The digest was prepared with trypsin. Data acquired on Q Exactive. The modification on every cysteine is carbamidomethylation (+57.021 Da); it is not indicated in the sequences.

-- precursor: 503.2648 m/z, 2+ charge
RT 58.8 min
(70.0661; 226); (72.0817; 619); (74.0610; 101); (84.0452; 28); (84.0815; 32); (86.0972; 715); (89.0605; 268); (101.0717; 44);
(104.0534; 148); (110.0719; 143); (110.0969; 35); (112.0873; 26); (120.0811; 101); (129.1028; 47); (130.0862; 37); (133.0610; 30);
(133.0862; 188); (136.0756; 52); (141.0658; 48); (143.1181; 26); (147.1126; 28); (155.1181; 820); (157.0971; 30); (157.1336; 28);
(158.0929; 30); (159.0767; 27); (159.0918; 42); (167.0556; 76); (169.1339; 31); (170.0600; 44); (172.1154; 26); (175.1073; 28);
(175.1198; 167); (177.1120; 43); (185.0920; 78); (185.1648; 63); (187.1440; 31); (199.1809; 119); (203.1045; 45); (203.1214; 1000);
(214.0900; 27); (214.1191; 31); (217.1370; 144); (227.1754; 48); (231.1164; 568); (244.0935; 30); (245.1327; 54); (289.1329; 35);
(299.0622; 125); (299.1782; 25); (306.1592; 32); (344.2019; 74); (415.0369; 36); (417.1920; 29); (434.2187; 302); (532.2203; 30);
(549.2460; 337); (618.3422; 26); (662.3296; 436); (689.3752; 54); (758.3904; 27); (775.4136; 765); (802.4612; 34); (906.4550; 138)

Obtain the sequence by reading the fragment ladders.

With a charge of 2+, the precursor at m/z 503.2648 amounts to 1004.515 Da as a neutral molecule.

y-ion series, C-terminus onward, starting at 19.018 (water plus a proton):
y1 175.1198: +156.1020 = R
y2 306.1592: +131.0394 = M
y3 434.2187: +128.0595 = Q
y4 549.2460: +115.0273 = D
y5 662.3296: +113.0836 = L/I
y6 775.4136: +113.0840 = L/I
y7 906.4550: +131.0414 = M
From the last y ion up to MH+: 99.07 = V

b series, reading in from the N-terminus, initial value a proton (1.007):
b2 231.1164: +230.1091 = a gap (could be E + T, or M + V, in either order)
b3 344.2019: +113.0855 = L/I

Matched peptide: VMLIDQMR. Calculated mass: 1004.515 Da. The steps do not tell L from I, so the letters chosen there are not shown by the ladders.

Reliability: 0.99
Peak labels: 72.08 -> imm(V), 84.05 -> imm(Q-NH3), 86.10 -> imm(L/I), 101.07 -> imm(Q), 104.05 -> imm(M), 112.09 -> imm(R-NH3), 158.09 -> y1-NH3, 175.12 -> y1, 199.18 -> LI-CO internal, 203.12 -> a2, 217.14 -> ML-CO internal, 227.18 -> LI internal, 231.12 -> b2, 244.09 -> DQ internal, 245.13 -> ML internal, 289.13 -> y2-NH3, 306.16 -> y2, 344.20 -> b3, 417.19 -> y3-NH3, 434.22 -> y3, 532.22 -> y4-NH3, 549.25 -> y4, 662.33 -> y5, 758.39 -> y6-NH3, 775.41 -> y6, 906.46 -> y7